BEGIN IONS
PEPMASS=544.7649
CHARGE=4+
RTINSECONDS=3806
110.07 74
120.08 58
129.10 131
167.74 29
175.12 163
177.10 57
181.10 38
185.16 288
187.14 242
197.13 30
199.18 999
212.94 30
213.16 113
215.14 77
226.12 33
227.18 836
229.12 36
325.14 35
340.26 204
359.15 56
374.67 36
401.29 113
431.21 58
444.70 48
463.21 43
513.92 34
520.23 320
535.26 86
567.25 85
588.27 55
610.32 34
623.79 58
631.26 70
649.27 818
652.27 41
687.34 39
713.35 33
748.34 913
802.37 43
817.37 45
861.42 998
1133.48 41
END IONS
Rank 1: TLDKDPM[Oxidation]LLSGTHVM[Oxidation]EGSGR, strong, 90%
Mods: oxidation on M7 and oxidation on M15; Calculated mass: 2175.0300 Da; Backbone bonds with an ion: 9 of 19; Protein match: Plasma membrane calcium-transporting ATPase 4 (Atp2b4, Q6Q477); Species: Mus musculus
Assigned peaks: [(187.14, "a2"), (175.12, "y1"), (535.26, "y15(3+)"), (567.25, "y11(2+)"), (215.14, "b2"), (110.07, "imm(H)"), (623.79, "y12(2+)"), (588.27, "y6-CH4SO"), (444.70, "y8(2+)"), (817.37, "b7"), (802.37, "y15(2+)"), (652.27, "y6"), (1133.48, "y11"), (687.34, "y7-CH4SO"), (713.35, "b13(2+)"), (197.13, "b2-H2O")]

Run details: The biological material was derived from Mus musculus. Sample conditions: genotype: wild type; material: forebrain; extract: integral membrane fraction (carbonate-extracted); time: adult. Proteins were cut into peptides with trypsin.